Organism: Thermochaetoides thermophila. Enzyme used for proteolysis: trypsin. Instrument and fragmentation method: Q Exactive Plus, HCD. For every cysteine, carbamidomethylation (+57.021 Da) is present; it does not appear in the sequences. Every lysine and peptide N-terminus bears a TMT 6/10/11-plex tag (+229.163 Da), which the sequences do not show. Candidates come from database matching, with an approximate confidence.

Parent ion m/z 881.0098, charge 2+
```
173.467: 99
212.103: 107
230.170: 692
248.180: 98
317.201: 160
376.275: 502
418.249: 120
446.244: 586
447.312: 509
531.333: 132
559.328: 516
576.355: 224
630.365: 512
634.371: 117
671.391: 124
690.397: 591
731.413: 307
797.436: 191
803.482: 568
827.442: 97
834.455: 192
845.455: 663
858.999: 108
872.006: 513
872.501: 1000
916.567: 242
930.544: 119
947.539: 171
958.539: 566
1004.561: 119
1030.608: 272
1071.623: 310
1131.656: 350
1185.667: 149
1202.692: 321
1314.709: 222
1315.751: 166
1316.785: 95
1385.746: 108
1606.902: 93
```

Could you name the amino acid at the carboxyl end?
K = lysine.

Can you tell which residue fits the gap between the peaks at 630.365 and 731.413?
Peak-to-peak difference 101.048; matches threonine (T), residue mass 101.048.

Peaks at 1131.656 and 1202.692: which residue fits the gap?
Observed 71.036, residue mass 71.037, matched to alanine (A).

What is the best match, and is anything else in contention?
SELATNIINEAK
Match confidence: 99%

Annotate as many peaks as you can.
230.17: cleaved tag, 317.20: b1, 376.28: y1, 418.25: a2, 446.24: b2, 447.31: y2, 531.33: a3, 559.33: b3, 576.36: y3, 630.37: b4, 690.40: y4, 731.41: b5, 803.48: y5, 827.44: b6-H2O, 845.46: b6, 872.01: parent-H2O++, 872.50: parent-NH3++, 916.57: y6, 930.54: a7, 958.54: b7, 1030.61: y7, 1071.62: b8, 1131.66: y8, 1185.67: b9, 1202.69: y9, 1314.71: b10, 1385.75: b11

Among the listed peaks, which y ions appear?
y1, y2, y3, y4, y5, y6, y7, y8 and y9.

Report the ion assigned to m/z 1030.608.
m/z 1030.608 is y7: the last 7 residues (NIINEAK), charge 1+.

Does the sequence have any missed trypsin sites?
Zero.